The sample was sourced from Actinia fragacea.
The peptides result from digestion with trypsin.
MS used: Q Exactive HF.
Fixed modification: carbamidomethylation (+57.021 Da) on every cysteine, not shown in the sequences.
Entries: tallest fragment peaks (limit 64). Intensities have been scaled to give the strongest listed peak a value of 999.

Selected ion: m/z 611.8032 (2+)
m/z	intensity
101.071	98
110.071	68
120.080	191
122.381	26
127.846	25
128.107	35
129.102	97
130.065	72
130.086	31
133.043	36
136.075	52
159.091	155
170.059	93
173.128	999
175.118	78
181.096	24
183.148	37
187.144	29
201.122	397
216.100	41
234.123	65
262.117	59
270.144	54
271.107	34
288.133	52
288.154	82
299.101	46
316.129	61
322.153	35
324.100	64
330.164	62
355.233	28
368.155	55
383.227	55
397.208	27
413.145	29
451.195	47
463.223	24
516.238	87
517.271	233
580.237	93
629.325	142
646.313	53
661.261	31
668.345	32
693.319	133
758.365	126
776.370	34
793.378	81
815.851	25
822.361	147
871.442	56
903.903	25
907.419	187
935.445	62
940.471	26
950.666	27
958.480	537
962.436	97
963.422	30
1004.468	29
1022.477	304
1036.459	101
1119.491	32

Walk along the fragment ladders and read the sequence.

Neutral mass 1221.592 Da (precursor m/z 611.8032, 2+).

The y-ion series, read from the C-terminus, with a start of 19.018 (water plus a proton):
y1 175.118: +156.100 = R
y2 322.153: +147.035 = M(+15.99)
y3 451.195: +129.042 = E
y4 580.237: +129.042 = E
y5 693.319: +113.082 = L/I
y6 822.361: +129.042 = E
y7 935.445: +113.084 = L/I
y8 1022.477: +87.032 = S
From the final y ion to the full peptide (MH+): 200.12 = perhaps L/I + S, or T + V (order unknown)

b series, reading in from the N-terminus, initial value a proton (1.007):
b2 201.122: +200.115 = perhaps L/I + S, or T + V (order unknown)
b3 288.154: +87.032 = S

The steps fix <gap 200.115>SLELEEM(ox)R, where a mass stands for residues that they leave open. Read L as L or I.

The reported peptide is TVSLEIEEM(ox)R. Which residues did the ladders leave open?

200.115 = TV (calculated 200.116)
The peptide's calculated mass is 1221.591 Da.

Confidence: 99%
Peak assignments: 173.13 a2, 175.12 y1, 201.12 b2, 270.14 b3-H2O, 288.15 b3, 322.15 y2, 330.16 internal-SLE, 383.23 b4-H2O, 451.20 y3, 516.24 y4-CH4SO, 580.24 y4, 629.33 y5-CH4SO, 693.32 y5, 758.37 y6-CH4SO, 822.36 y6, 871.44 y7-CH4SO, 935.45 y7, 958.48 y8-CH4SO, 1004.47 y8-H2O, 1022.48 y8